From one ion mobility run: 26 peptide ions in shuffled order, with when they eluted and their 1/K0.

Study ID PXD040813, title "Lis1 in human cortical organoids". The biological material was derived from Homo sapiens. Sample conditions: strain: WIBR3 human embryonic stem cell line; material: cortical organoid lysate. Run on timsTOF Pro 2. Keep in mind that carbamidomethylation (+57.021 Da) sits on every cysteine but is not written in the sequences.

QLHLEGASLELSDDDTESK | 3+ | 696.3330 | 47.5 min | 0.857
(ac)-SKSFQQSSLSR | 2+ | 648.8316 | 19.5 min | 0.923
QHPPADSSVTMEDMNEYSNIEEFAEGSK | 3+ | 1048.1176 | 61.6 min | 1.013
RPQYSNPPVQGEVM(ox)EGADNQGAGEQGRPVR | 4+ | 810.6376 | 26.8 min | 0.921
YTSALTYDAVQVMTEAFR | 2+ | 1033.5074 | 89.3 min | 1.131
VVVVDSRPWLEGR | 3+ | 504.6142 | 45.2 min | 0.751
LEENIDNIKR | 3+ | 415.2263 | 19.9 min | 0.702
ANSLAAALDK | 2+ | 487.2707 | 27.6 min | 0.800
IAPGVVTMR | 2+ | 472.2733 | 29.4 min | 0.784
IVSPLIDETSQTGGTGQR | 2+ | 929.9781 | 42.4 min | 1.078
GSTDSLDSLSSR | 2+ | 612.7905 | 25.4 min | 0.888
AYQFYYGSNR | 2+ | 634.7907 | 32.9 min | 0.910
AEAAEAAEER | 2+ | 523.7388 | 4.5 min | 0.808
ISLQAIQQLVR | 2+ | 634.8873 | 66.2 min | 0.900
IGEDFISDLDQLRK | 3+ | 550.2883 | 63.4 min | 0.772
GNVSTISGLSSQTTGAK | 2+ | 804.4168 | 29.9 min | 1.058
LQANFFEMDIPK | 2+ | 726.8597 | 66.8 min | 0.954
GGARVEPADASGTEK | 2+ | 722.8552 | 7.2 min | 0.911
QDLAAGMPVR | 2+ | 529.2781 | 32.3 min | 0.815
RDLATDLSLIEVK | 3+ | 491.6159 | 57.5 min | 0.781
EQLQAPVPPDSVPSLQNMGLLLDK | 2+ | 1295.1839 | 84.3 min | 1.334
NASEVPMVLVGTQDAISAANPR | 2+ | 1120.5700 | 65.4 min | 1.175
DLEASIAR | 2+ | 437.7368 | 27.4 min | 0.777
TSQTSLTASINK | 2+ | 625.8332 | 21.2 min | 0.893
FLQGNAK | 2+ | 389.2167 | 12.8 min | 0.693
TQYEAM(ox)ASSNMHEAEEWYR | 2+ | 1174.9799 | 41.9 min | 1.193